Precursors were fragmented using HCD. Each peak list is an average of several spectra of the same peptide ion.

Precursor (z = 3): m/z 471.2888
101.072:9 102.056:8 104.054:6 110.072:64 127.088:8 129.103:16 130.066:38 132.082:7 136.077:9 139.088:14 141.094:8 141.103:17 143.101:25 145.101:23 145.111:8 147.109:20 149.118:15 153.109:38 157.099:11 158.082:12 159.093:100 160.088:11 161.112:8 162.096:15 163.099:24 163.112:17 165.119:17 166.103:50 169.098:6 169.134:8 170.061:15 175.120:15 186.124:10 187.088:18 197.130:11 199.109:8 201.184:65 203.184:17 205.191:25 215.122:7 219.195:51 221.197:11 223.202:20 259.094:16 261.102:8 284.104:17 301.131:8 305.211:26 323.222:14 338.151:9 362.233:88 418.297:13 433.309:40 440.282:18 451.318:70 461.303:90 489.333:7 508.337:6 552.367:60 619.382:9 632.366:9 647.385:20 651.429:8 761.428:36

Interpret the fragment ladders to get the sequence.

Since the precursor at m/z 471.2888 has charge 3+, its neutral mass is 1410.845 Da.

y ions: C-terminus first, starting mass water plus a proton (19.018):
y1 451.318: +432.300 = K(+304.21)
y2 552.367: +101.049 = T
y3 651.429: +99.062 = V
Interval from the last y ion to the full peptide (MH+): 760.42 = unidentified residues

b ladder, read from the N-terminal end, beginning with a proton (1.007):
b1 362.233: +361.226 = G with the terminal +304.21
b2 461.303: +99.070 = V
b3 647.385: +186.082 = W
b4 761.428: +114.043 = N
The last b ion falls 632.41 short of MH+ minus water, which corresponds to unidentified residues

Peptide matched to the spectrum: (+304.21)-GVWNVTK(+304.21), computed mass 1410.844 Da.

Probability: 0.99
Marked peaks: 159.093 imm(W); 305.211 whole tag; 362.233 b1; 433.309 a2; 451.318 y1; 461.303 b2; 552.367 y2; 619.382 a3; 647.385 b3; 651.429 y3; 761.428 b4